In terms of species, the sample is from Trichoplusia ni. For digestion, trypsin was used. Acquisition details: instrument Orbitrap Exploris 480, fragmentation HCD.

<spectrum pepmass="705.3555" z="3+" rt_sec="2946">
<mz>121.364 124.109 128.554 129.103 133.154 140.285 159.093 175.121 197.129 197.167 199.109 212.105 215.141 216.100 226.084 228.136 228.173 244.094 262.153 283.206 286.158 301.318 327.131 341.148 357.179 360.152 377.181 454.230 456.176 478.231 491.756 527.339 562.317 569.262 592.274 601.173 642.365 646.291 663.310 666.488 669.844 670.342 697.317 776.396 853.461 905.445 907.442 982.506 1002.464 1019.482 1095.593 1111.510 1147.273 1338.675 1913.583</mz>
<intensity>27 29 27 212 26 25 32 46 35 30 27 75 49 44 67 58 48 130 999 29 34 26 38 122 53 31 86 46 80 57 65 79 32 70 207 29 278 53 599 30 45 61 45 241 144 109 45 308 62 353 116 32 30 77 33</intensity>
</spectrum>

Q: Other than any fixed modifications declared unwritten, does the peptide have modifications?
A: Yes, the following: deamidation on N16.

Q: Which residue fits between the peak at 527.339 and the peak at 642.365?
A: The difference is 115.026, which corresponds to aspartate (D), residue mass 115.027.

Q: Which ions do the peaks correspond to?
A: 159.093: imm(W), 175.121: y1, 212.105: internal PN, 216.100: internal NT, 226.084: internal NE-H2O, 228.136: internal IN, 228.173: b2, 244.094: internal NE, 262.153: y2, 286.158: internal VW, 327.131: internal DPN, 341.148: internal PNE, 357.179: internal NEI, 360.152: y3-NH3, 377.181: y3, 454.230: internal PNEI, 456.176: internal DPNE, 478.231: y4, 491.756: b8++, 527.339: b4, 592.274: y5, 642.365: b5, 646.291: y6-NH3, 663.310: y6, 669.844: b11++, 670.342: b11++ iso1, 697.317: internal PNEINE, 776.396: y7, 853.461: b7, 905.445: y8, 982.506: b8, 1002.464: y9-NH3, 1019.482: y9, 1095.593: b9, 1338.675: b11

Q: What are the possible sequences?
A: KVWLDPNEINEIANTN(deam)SR
Probability: 99%

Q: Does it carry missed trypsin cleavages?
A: Missed after K1; count 1.

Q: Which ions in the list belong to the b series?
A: b2, b4, b5, b7, b8, b9 and b11.

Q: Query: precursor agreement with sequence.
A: That is an error of +0.3 ppm, since the calculated m/z is 705.3553.

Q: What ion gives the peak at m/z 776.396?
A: The ion observed at m/z 776.396 is y7. It represents the last 7 residues (IANTNSR), charge 1+.